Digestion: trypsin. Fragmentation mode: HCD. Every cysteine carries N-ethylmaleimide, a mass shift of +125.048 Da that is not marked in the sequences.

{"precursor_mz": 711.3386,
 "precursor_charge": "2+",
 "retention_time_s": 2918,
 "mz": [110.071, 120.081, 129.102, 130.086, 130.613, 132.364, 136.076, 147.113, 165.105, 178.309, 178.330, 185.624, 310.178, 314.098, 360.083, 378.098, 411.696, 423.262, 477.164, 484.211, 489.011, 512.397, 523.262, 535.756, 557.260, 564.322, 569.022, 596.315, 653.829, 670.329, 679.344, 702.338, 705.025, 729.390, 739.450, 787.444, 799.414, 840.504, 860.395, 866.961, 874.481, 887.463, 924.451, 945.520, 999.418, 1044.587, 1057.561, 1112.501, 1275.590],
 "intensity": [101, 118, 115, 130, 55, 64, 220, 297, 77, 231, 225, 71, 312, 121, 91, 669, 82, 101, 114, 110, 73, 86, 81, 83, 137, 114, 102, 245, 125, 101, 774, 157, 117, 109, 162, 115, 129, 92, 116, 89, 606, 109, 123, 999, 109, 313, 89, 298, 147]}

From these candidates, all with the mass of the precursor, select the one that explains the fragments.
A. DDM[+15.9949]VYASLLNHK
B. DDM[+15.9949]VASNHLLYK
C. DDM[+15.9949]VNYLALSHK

B = DDM[+15.9949]VASNHLLYK. Compare the matched b and y ions: 8 for A, 13 for B and 8 for C.

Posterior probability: 0.99
Labelled peaks: 110.07 [imm. H], 129.10 [y(1)-H2O], 130.09 [y(1)-NH3], 136.08 [imm. Y], 147.11 [y(1)], 310.18 [y(2)], 314.10 [b(3)-CH4SO], 360.08 [b(3)-H2O], 378.10 [b(3)], 423.26 [y(3)], 477.16 [b(4)], 596.32 [y(10)^2], 653.83 [y(11)^2], 679.34 [parent-CH4SO^2], 702.34 [parent-H2O^2], 787.44 [y(6)], 874.48 [y(7)], 945.52 [y(8)], 999.42 [b(9)], 1044.59 [y(9)], 1112.50 [b(10)]